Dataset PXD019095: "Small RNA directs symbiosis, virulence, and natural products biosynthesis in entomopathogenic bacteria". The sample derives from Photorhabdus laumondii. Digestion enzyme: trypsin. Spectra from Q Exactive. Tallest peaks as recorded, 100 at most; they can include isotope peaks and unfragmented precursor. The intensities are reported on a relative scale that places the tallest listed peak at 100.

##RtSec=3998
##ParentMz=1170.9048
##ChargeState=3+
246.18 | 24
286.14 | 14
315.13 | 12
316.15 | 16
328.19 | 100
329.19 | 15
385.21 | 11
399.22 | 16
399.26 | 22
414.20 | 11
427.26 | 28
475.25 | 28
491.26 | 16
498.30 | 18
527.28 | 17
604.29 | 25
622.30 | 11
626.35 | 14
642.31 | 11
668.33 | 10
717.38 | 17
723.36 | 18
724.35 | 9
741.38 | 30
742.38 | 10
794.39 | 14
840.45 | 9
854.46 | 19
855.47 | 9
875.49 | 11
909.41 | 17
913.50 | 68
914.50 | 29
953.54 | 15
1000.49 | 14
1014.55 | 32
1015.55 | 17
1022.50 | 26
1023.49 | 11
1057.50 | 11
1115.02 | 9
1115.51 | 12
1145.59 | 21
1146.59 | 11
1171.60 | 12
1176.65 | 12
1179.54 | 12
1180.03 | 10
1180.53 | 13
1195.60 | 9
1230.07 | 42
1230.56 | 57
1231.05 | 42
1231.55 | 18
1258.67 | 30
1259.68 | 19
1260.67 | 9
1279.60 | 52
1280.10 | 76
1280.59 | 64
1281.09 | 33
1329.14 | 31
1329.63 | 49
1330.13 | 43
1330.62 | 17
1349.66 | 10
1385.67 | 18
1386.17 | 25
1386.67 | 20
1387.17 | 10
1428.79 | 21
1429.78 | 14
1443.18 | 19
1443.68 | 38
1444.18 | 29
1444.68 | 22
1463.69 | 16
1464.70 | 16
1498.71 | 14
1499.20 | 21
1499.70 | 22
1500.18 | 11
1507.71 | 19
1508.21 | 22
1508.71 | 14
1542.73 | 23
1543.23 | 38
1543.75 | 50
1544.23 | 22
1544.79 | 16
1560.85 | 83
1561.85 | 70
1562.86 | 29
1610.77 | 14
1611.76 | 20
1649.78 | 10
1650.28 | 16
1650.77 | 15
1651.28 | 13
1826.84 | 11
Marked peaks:
mz,ion
246.18,y2 +VK
475.25,y5 +GGD
604.29,y6 +E
717.38,y7 +I
913.50,y9 +PV
1014.55,y10 +T
1145.59,y11 +M
1258.67,y12 +L
1428.79,y14 +GI
1057.50,y20(2+)
1115.02,y21(2+) +D
1179.54,y22(2+) +E
1230.07,y23(2+) +T
1279.60,y24(2+) +V
1329.14,y25(2+) +V
1385.67,y26(2+) +L
1443.18,y27(2+) +D
1542.73,y29(2+) +AQ
1649.78,y31(2+) +DV
328.19,b3 +LVD
427.26,b4 +V
498.30,b5 +A
626.35,b6 +Q
741.38,b7 +D
854.46,b8 +L
953.54,b9 +V
1498.71,y28-17(2+)
399.26,a4
286.14,int DVA
315.13,int AQD
385.21,int VDVA
399.22,int DGIL
414.20,int DVAQ
329.19,b3 isotope
742.38,b7 isotope
855.47,b8 isotope
914.50,y9 isotope
1015.55,y10 isotope
1115.51,y21(2+) isotope
1146.59,y11 isotope
1180.03,y22(2+) isotope
1180.53,y22(2+) 2nd isotope
1230.56,y23(2+) isotope
1231.05,y23(2+) 2nd isotope
1231.55,y23(2+) 3rd isotope
1259.68,y12 isotope
1260.67,y12 2nd isotope
1280.10,y24(2+) isotope
1280.59,y24(2+) 2nd isotope
1281.09,y24(2+) 3rd isotope
1329.63,y25(2+) isotope
1330.13,y25(2+) 2nd isotope
1330.62,y25(2+) 3rd isotope
1386.17,y26(2+) isotope
1386.67,y26(2+) 2nd isotope
1387.17,y26(2+) 3rd isotope
1429.78,y14 isotope
1443.68,y27(2+) isotope
1444.18,y27(2+) 2nd isotope
1444.68,y27(2+) 3rd isotope
1499.20,y28-17(2+) isotope
1499.70,y28-17(2+) 2nd isotope
1500.18,y28-17(2+) 3rd isotope
1543.23,y29(2+) isotope
1543.75,y29(2+) 2nd isotope
1544.23,y29(2+) 3rd isotope
1650.28,y31(2+) isotope
1650.77,y31(2+) 2nd isotope
1651.28,y31(2+) 3rd isotope
Putative peptide: LVDVAQDLVVTEDDC[Carbamidomethyl]GTHDGILMTPVIEGGDVK [very strong]
Modified residues: carbamidomethylation on C15
Chemical formula: C149H244N38O55S2
Error: +0.6 ppm
Intensity explained: 75%
Backbone bonds with an ion: 21 of 32
Organism: Photorhabdus laumondii
Precursor neutral mass: 3509.693 Da
Order not shown by the fragments: L1-V2, D14-D19, G20-I21, P25-V26, G29-D31, V32-K33
Another precursor seems to contribute: LSDLSSQFNNNVLDATMGWTK [z=2] - b3 316.15, y4 491.26, y5 622.30, y6 723.36, y7 794.39, y8 909.41, y9 1022.50, y12 1349.66, y13 1463.69, y14 1610.77